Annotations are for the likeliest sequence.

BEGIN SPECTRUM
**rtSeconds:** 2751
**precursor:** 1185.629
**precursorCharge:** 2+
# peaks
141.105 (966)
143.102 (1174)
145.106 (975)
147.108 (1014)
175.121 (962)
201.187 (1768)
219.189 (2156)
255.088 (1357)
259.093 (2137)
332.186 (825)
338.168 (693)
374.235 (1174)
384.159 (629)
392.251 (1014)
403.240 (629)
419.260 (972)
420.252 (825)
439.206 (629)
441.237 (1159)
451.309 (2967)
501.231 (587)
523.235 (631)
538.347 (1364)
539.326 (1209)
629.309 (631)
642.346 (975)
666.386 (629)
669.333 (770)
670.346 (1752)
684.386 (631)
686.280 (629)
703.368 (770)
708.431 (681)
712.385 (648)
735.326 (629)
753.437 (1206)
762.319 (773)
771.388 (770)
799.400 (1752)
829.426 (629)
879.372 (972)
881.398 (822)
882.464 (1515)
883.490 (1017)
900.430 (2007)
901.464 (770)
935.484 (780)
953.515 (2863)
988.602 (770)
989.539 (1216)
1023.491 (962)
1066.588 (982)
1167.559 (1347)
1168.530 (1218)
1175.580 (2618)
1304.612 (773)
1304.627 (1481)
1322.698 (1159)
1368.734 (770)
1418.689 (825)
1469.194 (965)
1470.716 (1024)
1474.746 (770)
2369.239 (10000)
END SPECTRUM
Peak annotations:
451.309 → y1
953.515 → y6
1175.580 → b7
900.430 → b5
670.346 → b3
799.400 → b4
882.464 → y5
538.347 → y2
753.437 → y4
1470.716 → b10-H2O
392.251 → b1
1066.588 → y7
642.346 → a3
1304.612 → b8
First choice: (+304.21)-SFMETFQEIAESQSK(+304.21) (high, 99%)
Matched intensity: 29%; Cleavages seen: 11 of 14; Residues whose order the peaks leave open: F2-M3, F6-Q7, S12-Q13

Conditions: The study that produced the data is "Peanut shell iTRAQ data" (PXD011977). Taxon: Arachis hypogaea. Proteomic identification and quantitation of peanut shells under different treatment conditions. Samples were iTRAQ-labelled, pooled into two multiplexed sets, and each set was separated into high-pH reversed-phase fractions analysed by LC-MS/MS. Conditions of this sample: run type: fraction series; material: shell; extract: high-pH reversed-phase peptide fraction; itraq channels: mixed treatment conditions. Proteins were proteolysed with trypsin. Data were collected on TripleTOF 5600.